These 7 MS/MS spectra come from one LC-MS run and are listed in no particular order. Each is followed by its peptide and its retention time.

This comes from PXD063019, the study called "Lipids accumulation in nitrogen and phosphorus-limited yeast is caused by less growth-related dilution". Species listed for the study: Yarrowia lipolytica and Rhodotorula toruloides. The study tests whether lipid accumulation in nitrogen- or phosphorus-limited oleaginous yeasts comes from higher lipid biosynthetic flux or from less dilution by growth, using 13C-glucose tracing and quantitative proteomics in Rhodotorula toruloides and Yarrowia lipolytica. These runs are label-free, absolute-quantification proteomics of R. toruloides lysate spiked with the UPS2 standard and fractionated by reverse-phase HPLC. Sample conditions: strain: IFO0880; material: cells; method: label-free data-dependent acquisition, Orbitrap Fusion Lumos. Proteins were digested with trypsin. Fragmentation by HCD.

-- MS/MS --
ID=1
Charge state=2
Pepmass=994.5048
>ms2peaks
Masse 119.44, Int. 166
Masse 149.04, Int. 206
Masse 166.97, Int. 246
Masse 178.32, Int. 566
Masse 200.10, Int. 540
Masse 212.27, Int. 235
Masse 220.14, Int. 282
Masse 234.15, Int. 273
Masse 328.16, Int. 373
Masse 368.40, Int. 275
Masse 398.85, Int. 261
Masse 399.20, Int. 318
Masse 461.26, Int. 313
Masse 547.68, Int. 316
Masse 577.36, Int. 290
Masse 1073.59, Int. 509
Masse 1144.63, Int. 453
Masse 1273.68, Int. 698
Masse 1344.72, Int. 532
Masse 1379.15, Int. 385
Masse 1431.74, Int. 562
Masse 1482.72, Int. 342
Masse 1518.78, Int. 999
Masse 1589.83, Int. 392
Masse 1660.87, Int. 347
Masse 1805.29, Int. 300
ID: AQQAASSAQ[Deamidated]ATAQQALAGVSK
Chance of being right: 99%
Peak identities:
mz,ion
234.15,y2
461.26,y5
1073.59,y11
1144.63,y12
1273.68,y13
1344.72,y14
1431.74,y15
1518.78,y16
1589.83,y17
1660.87,y18
200.10,b2
328.16,b3
399.20,b4
Recorded at 57.3 min

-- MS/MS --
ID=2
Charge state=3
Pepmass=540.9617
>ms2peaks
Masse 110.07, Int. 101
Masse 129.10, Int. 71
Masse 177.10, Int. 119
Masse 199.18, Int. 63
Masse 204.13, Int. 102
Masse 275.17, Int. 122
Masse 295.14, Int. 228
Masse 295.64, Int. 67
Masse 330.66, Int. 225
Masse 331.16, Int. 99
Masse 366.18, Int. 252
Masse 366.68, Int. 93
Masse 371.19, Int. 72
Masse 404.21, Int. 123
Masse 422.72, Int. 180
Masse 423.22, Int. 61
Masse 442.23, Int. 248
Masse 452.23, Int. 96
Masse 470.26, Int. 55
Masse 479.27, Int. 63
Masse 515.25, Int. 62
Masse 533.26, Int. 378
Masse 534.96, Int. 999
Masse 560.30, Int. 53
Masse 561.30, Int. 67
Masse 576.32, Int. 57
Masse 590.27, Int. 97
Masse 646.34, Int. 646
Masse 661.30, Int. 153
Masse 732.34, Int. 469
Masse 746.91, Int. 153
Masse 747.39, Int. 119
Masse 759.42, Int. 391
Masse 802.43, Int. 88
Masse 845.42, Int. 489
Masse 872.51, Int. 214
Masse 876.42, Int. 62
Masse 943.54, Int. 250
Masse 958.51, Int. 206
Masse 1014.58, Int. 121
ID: QGGVQHAALLLEQ[Deamidated]AGK
Chance of being right: 99%
Peak identities:
mz,ion
204.13,y2
275.17,y3
404.21,y4
533.26,y5
646.34,y6
759.42,y7
872.51,y8
943.54,y9
1014.58,y10
576.32,y11^2+
746.91,y15^2+
129.10,y1-H2O
515.25,y5-H2O
452.23,b5-H2O
590.27,b6-NH3
295.14,b6-H2O^2+
295.64,b6-NH3^2+
661.30,b7-NH3
330.66,b7-H2O^2+
331.16,b7-NH3^2+
732.34,b8-NH3
366.18,b8-H2O^2+
366.68,b8-NH3^2+
845.42,b9-NH3
422.72,b9-H2O^2+
423.22,b9-NH3^2+
958.51,b10-NH3
479.27,b10-H2O^2+
534.96,precursor-H2O^3+
110.07,immonium H
Recorded at 53.2 min

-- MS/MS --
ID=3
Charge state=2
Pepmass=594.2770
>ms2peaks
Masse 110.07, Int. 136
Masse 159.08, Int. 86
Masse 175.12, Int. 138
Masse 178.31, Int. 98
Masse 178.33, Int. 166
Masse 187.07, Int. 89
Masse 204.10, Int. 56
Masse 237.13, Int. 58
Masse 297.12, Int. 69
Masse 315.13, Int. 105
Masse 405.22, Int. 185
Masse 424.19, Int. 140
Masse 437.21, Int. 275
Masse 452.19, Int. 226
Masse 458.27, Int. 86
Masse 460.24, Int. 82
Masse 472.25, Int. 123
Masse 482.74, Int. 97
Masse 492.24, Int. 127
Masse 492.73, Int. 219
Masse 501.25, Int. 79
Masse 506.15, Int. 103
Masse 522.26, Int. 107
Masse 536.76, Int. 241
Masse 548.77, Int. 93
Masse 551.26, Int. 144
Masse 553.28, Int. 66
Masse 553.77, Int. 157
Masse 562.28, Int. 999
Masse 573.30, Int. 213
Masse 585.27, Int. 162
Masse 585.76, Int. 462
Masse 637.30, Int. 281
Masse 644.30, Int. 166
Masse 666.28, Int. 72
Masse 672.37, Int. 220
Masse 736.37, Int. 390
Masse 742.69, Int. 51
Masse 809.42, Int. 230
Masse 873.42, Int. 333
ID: N[Deamidated]AQHVDM[Oxidation]SIR
Chance of being right: 99%
Peak identities:
mz,ion
175.12,y1
522.26,y4
637.30,y5
736.37,y6
873.42,y7
437.21,y7^2+
501.25,y8^2+
536.76,y9^2+
187.07,b2
315.13,b3
452.19,b4
551.26,b5
666.28,b6
458.27,y4-CH4SO
573.30,y5-CH4SO
672.37,y6-CH4SO
809.42,y7-CH4SO
405.22,y7-CH4SO^2+
492.24,y8-H2O^2+
492.73,y8-NH3^2+
297.12,b3-H2O
159.08,a2
424.19,a4
562.28,precursor-CH4SO^2+
585.27,precursor-H2O^2+
585.76,precursor-NH3^2+
237.13,HV internal
110.07,immonium H
Recorded at 21.6 min

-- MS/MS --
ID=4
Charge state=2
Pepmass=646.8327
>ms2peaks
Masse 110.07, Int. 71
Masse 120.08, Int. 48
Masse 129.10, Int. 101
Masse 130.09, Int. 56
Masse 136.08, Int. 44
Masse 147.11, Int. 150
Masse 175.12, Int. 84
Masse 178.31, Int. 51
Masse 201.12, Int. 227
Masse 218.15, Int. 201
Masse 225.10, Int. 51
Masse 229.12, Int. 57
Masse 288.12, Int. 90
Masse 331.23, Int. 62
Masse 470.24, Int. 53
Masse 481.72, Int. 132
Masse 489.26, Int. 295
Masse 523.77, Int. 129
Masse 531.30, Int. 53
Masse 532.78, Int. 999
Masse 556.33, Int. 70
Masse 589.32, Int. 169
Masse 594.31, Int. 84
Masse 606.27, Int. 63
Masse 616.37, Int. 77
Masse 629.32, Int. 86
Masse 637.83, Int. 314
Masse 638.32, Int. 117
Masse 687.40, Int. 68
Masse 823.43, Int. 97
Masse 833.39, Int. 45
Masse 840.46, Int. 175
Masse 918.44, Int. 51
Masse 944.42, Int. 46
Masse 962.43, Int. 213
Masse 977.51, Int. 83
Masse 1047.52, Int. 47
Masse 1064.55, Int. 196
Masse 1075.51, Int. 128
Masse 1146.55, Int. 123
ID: DLSHH[Oxidation]LNEIAK
Chance of being right: 90%
Peak identities:
mz,ion
147.11,y1
218.15,y2
331.23,y3
687.40,y6
840.46,y7
977.51,y8
489.26,y8^2+
1064.55,y9
532.78,y9^2+
589.32,y10^2+
229.12,b2
833.39,b7
962.43,b8
481.72,b8^2+
1075.51,b9
1146.55,b10
129.10,y1-H2O
130.09,y1-NH3
823.43,y7-NH3
1047.52,y9-NH3
523.77,y9-H2O^2+
944.42,b8-H2O
201.12,a2
637.83,precursor-H2O^2+
638.32,precursor-NH3^2+
225.10,SH internal
110.07,immonium H
Recorded at 49.9 min

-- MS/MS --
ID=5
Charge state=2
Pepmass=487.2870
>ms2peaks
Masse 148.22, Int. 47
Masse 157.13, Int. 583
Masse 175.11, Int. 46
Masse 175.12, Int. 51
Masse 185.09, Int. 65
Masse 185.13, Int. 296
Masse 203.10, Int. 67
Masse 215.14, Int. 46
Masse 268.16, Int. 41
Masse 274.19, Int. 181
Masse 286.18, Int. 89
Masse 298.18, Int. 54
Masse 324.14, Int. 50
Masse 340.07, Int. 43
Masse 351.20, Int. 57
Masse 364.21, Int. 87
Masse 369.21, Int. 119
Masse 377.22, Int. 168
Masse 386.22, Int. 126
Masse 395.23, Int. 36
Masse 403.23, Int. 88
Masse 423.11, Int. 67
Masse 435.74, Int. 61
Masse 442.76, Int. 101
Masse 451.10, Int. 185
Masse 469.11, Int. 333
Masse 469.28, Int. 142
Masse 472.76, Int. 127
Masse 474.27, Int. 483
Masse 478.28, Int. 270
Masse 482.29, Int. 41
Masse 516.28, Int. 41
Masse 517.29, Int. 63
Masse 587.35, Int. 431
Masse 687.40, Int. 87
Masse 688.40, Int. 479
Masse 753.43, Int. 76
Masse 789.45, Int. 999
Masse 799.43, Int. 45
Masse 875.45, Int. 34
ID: ALTTLAEVR
Chance of being right: 99%
Peak identities:
mz,ion
175.12,y1
274.19,y2
403.23,y3
474.27,y4
587.35,y5
688.40,y6
789.45,y7
395.23,y7^2+
185.13,b2
286.18,b3
386.22,y7-H2O^2+
442.76,y8-H2O^2+
268.16,b3-H2O
369.21,b4-H2O
482.29,b5-H2O
157.13,a2
478.28,precursor-H2O^2+
175.11,TT-CO internal
185.09,TT-H2O internal
203.10,TT internal
215.14,LT internal
Recorded at 46.3 min

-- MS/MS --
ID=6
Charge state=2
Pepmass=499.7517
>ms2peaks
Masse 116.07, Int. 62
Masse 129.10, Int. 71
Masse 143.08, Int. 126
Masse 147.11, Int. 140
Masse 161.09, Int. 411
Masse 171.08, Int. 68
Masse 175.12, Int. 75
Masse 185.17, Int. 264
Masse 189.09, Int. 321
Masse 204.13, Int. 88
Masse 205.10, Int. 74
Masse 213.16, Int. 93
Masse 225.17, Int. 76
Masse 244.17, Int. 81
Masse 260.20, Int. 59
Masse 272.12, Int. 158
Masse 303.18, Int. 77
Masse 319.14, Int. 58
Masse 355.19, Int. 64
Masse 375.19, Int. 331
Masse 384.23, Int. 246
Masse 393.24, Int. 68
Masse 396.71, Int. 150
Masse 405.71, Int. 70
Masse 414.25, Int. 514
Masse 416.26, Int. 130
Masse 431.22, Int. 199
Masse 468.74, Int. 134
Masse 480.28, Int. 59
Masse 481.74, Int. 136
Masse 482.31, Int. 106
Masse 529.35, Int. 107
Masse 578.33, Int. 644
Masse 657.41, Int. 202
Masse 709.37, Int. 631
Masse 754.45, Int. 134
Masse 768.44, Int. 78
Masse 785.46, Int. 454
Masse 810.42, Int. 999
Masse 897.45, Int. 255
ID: TSTMGNFIK
Chance of being right: 99%
Peak identities:
mz,ion
147.11,y1
260.20,y2
578.33,y5
709.37,y6
355.19,y6^2+
810.42,y7
405.71,y7^2+
897.45,y8
189.09,b2
129.10,y1-H2O
396.71,y7-H2O^2+
171.08,b2-H2O
272.12,b3-H2O
161.09,a2
319.14,GNF internal
Recorded at 43.0 min

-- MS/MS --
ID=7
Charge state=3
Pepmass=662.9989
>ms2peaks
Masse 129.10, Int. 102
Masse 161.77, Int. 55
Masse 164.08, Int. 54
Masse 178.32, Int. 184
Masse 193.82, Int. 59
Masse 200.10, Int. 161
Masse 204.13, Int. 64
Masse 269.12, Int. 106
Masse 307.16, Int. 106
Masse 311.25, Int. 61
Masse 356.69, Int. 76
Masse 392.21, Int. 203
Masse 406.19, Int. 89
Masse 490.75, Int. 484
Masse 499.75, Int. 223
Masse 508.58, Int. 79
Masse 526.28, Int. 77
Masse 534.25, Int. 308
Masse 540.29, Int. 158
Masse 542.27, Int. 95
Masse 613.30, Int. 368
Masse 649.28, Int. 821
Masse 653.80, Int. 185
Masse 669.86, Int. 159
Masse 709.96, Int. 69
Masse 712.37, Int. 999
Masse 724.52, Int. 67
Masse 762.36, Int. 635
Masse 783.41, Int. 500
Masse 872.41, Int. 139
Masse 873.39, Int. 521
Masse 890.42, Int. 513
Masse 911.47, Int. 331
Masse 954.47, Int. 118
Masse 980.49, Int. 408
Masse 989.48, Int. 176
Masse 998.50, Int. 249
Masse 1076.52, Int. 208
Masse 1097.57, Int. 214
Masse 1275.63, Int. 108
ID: RQQEAVAQSVQLN[Deamidated]GASDGK
Chance of being right: 99%
Peak identities:
mz,ion
204.13,y2
406.19,y4
534.25,y6
649.28,y7
762.36,y8
890.42,y9
989.48,y10
1076.52,y11
542.27,b4
613.30,b5
307.16,b5^2+
712.37,b6
356.69,b6^2+
783.41,b7
392.21,b7^2+
911.47,b8
998.50,b9
499.75,b9^2+
1097.57,b10
669.86,b12^2+
129.10,y1-H2O
872.41,y9-H2O
873.39,y9-NH3
980.49,b9-H2O
490.75,b9-H2O^2+
540.29,b10-H2O^2+
200.10,AQ internal
Recorded at 32.2 min